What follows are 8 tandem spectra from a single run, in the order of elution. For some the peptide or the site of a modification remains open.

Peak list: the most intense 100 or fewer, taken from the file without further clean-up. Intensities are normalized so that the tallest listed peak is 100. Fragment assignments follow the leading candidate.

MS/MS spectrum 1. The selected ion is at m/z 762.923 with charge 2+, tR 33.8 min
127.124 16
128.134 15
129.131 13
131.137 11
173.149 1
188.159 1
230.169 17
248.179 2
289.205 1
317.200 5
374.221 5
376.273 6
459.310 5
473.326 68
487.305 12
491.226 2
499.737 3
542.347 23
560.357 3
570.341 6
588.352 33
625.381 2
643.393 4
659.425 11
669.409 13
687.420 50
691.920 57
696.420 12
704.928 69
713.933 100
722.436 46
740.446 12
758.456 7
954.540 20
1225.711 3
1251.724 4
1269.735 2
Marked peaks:
y(1) +K[TMT6plex] 376.273
y(2) +P 473.326
b(1) +[TMT6plex]-S 317.200
b(2) +G 374.221
b(3) +L 487.305
b(4) +T 588.352
b(5) +V 687.420
y(3)-H3PO4 542.347
y(4)-H3PO4 643.393
y(5)-H3PO4 740.446
b(4)-H2O 570.341
b(5)-H2O 669.409
b(8)-H3PO4 954.540
a(1) 289.205
a(3) 459.310
a(4) 560.357
a(5) 659.425
precursor-H3PO4(2+) 713.933
whole tag 230.169
tag reporter 127.124
tag reporter 128.134
tag reporter 129.131
tag reporter 131.137
Likeliest peptide: [TMT6plex]-SGLTVPTS[Phospho]PK[TMT6plex] (prob. 65%); alternatively [TMT6plex]-SGLTVPT[Phospho]SPK[TMT6plex] (prob. 35%)
Too few site-determining ions to place the modification firmly.
From protein: Programmed cell death protein 4 (PDCD4, Q53EL6); Precursor neutral mass: 1523.831 Da

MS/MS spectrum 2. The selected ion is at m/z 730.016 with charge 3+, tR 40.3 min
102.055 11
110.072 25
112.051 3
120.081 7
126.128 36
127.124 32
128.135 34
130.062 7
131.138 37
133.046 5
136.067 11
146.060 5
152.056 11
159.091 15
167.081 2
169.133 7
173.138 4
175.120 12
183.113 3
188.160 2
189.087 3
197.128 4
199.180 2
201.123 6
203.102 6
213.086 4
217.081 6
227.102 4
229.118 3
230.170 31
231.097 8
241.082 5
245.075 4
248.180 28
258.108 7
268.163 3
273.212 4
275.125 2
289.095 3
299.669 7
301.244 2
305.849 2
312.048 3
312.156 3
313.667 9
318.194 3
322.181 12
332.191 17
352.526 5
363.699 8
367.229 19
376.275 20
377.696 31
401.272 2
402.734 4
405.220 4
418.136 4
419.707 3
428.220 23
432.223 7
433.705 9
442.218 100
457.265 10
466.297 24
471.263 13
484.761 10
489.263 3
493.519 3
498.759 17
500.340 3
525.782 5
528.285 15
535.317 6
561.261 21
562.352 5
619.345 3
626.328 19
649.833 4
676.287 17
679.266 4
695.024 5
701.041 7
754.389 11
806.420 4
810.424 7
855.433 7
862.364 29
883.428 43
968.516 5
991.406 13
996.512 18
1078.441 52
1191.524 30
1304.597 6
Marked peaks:
y(1) +R 175.120
y(3) +QE 432.223
y(4) +E 561.261
y(5) +D 676.287
y(6) +W 862.364
y(7) +E 991.406
y(8) +S 1078.441
y(9) +I 1191.524
y(10) +I 1304.597
b(1) +[+229.1629]-H 367.229
b(2) +V 466.297
b(5)-H2O(2+) 433.705
E immonium 102.055
H immonium 110.072
W immonium 159.091
whole tag 230.170
tag reporter 126.128
tag reporter 127.124
tag reporter 128.135
tag reporter 131.138
Likeliest peptide: [+229.1629]-HVC[+58.0055]QEIISEWDEQER (prob. 90%)
From protein: Midasin (MDN1, Q9NU22); Precursor neutral mass: 2187.026 Da

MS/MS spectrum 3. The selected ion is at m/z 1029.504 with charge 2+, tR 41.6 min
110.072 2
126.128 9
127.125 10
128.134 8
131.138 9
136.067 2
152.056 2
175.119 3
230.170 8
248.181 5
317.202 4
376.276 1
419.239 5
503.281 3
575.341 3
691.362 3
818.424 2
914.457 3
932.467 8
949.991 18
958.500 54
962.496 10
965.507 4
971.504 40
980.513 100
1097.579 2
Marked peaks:
y(1) +R 175.119
y(3) +PF 419.239
y(4) +R 575.341
y(7) +GGE 818.424
b(1) +[TMT6plex]-S 317.202
b(2) +W 503.281
b(4) +ST 691.362
y(10)-H3PO4 1097.579
b(7)-H3PO4 932.467
precursor-H3PO4(2+) 980.513
whole tag 230.170
tag reporter 126.128
tag reporter 127.125
tag reporter 128.134
tag reporter 131.138
Likeliest peptide: [TMT6plex]-SWSTATS[Phospho]PLGGERPFR (prob. 95%)
From protein: LIM and calponin homology domains-containing protein 1 (LIMCH1, Q9UPQ0); Precursor neutral mass: 2056.993 Da; Order not shown by the fragments: S3-T4, A5-L9, G10-E12, P14-F15

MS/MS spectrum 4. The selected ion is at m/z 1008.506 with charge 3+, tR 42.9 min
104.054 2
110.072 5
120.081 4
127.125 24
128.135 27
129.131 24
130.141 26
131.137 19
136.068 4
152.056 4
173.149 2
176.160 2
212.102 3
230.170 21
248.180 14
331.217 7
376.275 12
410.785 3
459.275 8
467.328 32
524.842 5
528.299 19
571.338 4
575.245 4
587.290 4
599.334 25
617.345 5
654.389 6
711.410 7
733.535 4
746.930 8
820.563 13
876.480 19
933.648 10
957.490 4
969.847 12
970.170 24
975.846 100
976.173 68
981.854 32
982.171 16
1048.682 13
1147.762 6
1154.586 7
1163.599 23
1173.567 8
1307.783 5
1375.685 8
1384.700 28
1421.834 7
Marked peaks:
y(1) +K[+229.1629] 376.275
y(2) +K[+229.1629] 733.535
y(3) +S 820.563
y(3)(2+) 410.785
y(4) +I 933.648
y(4)(2+) 467.328
y(5) +D 1048.682
y(5)(2+) 524.842
b(1) +[+229.1629]-T 331.217
b(2) +Q 459.275
b(3)-H3PO4 528.299
b(4)-H3PO4 599.334
b(7)-H3PO4 957.490
b(9)-H3PO4 1173.567
precursor-H3PO4(3+) 975.846
int PN 212.102
int PNFTD 575.245
M immonium 104.054
F immonium 120.081
whole tag 230.170
tag reporter 127.125
tag reporter 128.135
tag reporter 129.131
tag reporter 130.141
tag reporter 131.137
precursor-H3PO4(3+) 13C 976.173
Likeliest peptide: [+229.1629]-TQS[+79.9663]APNFTDMQANC[+58.0055]VDISK[+229.1629]K[+229.1629] (prob. 70%); alternatively [+229.1629]-TQSAPNFT[+79.9663]DMQANC[+58.0055]VDISK[+229.1629]K[+229.1629] (prob. 15%)
Too few site-determining ions to place the modification firmly.
From protein: Oxysterol-binding protein-related protein 6 (OSBPL6, Q9BZF3); Precursor neutral mass: 3022.496 Da

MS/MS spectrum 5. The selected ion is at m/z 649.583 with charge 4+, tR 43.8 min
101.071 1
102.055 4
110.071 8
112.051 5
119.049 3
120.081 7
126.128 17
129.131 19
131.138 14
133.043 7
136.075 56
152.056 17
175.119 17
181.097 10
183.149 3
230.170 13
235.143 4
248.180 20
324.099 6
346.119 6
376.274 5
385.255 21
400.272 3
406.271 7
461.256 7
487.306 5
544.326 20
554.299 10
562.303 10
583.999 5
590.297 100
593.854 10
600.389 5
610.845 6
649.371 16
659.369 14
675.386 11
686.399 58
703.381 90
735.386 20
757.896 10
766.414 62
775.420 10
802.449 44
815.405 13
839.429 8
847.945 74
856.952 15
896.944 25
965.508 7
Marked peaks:
y(1) +R 175.119
y(3) +PL 385.255
y(10)(2+) 735.386
b(3) +[+229.1629]-SSG 461.256
b(4) +E 590.297
b(5) +I 703.381
b(6) +V 802.449
b(7) +Y 965.508
y(5)-H3PO4(2+) 406.271
y(7)-H3PO4(2+) 544.326
y(8)-H3PO4(2+) 593.854
y(10)-H3PO4(2+) 686.399
a(4) 562.303
a(5) 675.386
int EK[+229.1629] 487.306
Q immonium 101.071
E immonium 102.055
F immonium 120.081
Y immonium 136.075
whole tag 230.170
tag reporter 126.128
tag reporter 129.131
tag reporter 131.138
Likeliest peptide: [+229.1629]-SSGEIVYC[+58.0055]GQVFEK[+229.1629]S[+79.9663]PLR (prob. 90%)
From protein: Large ribosomal subunit protein eL20 (RPL18A, Q02543); Precursor neutral mass: 2594.303 Da

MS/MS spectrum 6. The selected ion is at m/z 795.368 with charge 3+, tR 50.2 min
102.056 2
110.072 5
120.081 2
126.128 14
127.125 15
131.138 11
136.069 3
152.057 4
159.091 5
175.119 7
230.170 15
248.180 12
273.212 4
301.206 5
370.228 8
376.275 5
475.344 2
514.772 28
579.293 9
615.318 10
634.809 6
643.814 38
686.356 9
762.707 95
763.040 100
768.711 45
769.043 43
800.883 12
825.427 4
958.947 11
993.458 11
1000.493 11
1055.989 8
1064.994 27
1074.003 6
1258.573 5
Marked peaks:
y(1) +R 175.119
y(6) 615.318
y(7) +A 686.356
y(9)(2+) +WR 514.772
y(10)(2+) +E 579.293
y(11)(2+) +E 643.814
y(16)(2+) 958.947
b(1) +[TMT6plex]-A 301.206
y(8)-NH3 825.427
y(11)-H2O(2+) 634.809
y(17)-H3PO4(2+) 993.458
b(2)-H3PO4 370.228
b(7)-H3PO4 1000.493
b(9)-H3PO4 1258.573
b(11)-H3PO4(2+) 800.883
a(1) 273.212
precursor-H3PO4(3+) 762.707
E immonium 102.056
W immonium 159.091
whole tag 230.170
tag reporter 126.128
tag reporter 127.125
tag reporter 131.138
precursor-H3PO4(3+) 13C 763.040
Likeliest peptide: [TMT6plex]-AS[Phospho]WESLDEEWRAPQAGSR (prob. 85%)
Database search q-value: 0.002; From protein: Cdc42 effector protein 1 (CDC42EP1, Q00587); Precursor neutral mass: 2383.082 Da; Order not shown by the fragments: W3-D7, W10-R11, P13-S17

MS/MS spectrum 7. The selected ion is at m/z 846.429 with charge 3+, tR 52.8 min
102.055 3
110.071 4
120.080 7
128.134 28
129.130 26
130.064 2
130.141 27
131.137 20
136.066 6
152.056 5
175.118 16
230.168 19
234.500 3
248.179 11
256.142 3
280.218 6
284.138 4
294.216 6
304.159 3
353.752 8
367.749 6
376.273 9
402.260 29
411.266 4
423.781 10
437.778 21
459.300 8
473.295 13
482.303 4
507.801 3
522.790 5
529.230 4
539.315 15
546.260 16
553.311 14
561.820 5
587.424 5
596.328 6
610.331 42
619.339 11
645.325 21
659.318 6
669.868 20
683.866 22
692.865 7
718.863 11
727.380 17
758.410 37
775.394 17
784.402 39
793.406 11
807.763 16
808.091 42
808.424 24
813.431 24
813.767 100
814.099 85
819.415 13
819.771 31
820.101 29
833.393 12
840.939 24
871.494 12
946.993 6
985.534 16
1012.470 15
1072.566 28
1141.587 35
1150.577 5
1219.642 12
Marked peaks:
y(1) +R 175.118
y(2) +E 304.159
y(4) +NQ 546.260
y(5) +V 645.325
y(6) +L 758.410
y(7) +I 871.494
y(8) +N 985.534
y(9) +S 1072.566
y(10) +F 1219.642
b(1) +[+229.1629]-K[+229.1629] 587.424
b(1)(2+) 294.216
b(2)(2+) +F 367.749
y(4)-NH3 529.230
b(3)-H3PO4(2+) 402.260
b(4)-H3PO4(2+) 437.778
b(5)-H3PO4(2+) 473.295
precursor-H3PO4(3+) 813.767
E immonium 102.055
F immonium 120.080
whole tag 230.168
tag reporter 128.134
tag reporter 129.130
tag reporter 130.141
tag reporter 131.137
precursor-H3PO4(3+) 13C 814.099
Likeliest peptide: [+229.1629]-K[+229.1629]FS[+79.9663]AAC[+58.0055]NFSNILVNQER (prob. 90%)
From protein: Endonuclease/exonuclease/phosphatase family domain-containing protein 1 (EEPD1, Q7L9B9); Precursor neutral mass: 2536.265 Da

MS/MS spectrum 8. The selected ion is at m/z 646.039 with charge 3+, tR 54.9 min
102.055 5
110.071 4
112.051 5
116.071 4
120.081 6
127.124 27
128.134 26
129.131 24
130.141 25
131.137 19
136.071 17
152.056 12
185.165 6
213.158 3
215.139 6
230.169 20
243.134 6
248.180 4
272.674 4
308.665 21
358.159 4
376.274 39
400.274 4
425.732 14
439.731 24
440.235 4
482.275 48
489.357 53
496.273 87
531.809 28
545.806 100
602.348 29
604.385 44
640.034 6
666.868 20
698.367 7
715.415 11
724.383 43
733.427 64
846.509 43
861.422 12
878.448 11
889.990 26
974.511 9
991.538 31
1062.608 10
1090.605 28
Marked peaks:
y(1) +K[TMT6plex] 376.274
y(2) +L 489.357
y(3) +D 604.385
y(4) +E 733.427
y(5) +I 846.509
b(3)(2+) +[TMT6plex]-DRD 308.665
b(5) +VY 878.448
b(5)(2+) 439.731
b(6) +L 991.538
b(6)(2+) 496.273
b(7) +V 1090.605
b(7)(2+) 545.806
b(8)(2+) +I 602.348
b(9)(2+) +E 666.868
b(10)(2+) +D 724.383
y(4)-H2O 715.415
b(4)-NH3 698.367
b(5)-NH3 861.422
b(6)-NH3 974.511
a(7) 1062.608
precursor-H2O(3+) 640.034
int LV-CO 185.165
int LV 213.158
int IE-CO 215.139
int IE 243.134
int IED 358.159
E immonium 102.055
whole tag 230.169
tag reporter 127.124
tag reporter 128.134
tag reporter 129.131
tag reporter 130.141
tag reporter 131.137
b(5)(2+) 13C 440.235
Likeliest peptide: [TMT6plex]-DRDVYLVIEDLK[TMT6plex] (prob. 99%)
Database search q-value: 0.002; From protein: HAUS augmin-like complex subunit 1 (HAUS1, Q96CS2); Precursor neutral mass: 1935.095 Da; Order not shown by the fragments: D1-D3, V4-Y5

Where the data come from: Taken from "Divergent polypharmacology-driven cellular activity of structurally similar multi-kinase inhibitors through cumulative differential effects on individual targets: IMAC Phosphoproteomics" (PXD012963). The sample was taken from Homo sapiens. The sample: strain: NCI-H1155; material: cells; health: lung cancer cell line; dose: 1 µM; time: 3 h; extract: IMAC phosphopeptide enrichment; tmt channels: DMSO vehicle, foretinib, cabozantinib (duplicates each). Protein digestion was performed with trypsin. Measurements were performed with Q Exactive as the instrument.